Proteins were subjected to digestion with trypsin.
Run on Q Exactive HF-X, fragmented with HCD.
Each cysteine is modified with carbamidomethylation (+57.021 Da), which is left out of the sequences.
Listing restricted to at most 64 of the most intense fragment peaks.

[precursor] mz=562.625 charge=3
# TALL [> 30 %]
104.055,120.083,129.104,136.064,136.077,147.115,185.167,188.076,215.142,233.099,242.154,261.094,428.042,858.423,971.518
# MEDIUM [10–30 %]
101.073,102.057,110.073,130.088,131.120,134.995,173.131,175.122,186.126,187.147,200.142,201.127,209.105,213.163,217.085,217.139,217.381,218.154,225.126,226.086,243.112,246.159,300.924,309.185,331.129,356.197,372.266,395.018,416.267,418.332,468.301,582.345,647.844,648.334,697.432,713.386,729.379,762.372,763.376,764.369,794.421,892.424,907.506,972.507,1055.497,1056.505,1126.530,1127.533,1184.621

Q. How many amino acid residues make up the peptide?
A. 14 residues long.

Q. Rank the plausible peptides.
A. MELQNVLEM[+15.9949]NHIAK [firm]

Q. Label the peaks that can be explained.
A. 101.073 (imm(Q)), 102.057 (imm(E)), 104.055 (imm(M)), 110.073 (imm(H)), 129.104 (y1-H2O), 130.088 (y1-NH3), 147.115 (y1), 200.142 (y2-H2O), 201.127 (y2-NH3), 218.154 (y2), 233.099 (a2), 261.094 (b2), 356.197 (internal LQN), 468.301 (y4), 582.345 (y5), 647.844 (y11-H2O 2+), 648.334 (y11-NH3 2+), 713.386 (y12 2+), 729.379 (y6), 794.421 (y7-CH4SO), 858.423 (y7), 907.506 (y8-CH4SO), 971.518 (y8), 1184.621 (y10)

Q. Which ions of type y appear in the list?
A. y1, y2, y4, y5, y6, y7, y8, y10 and y12.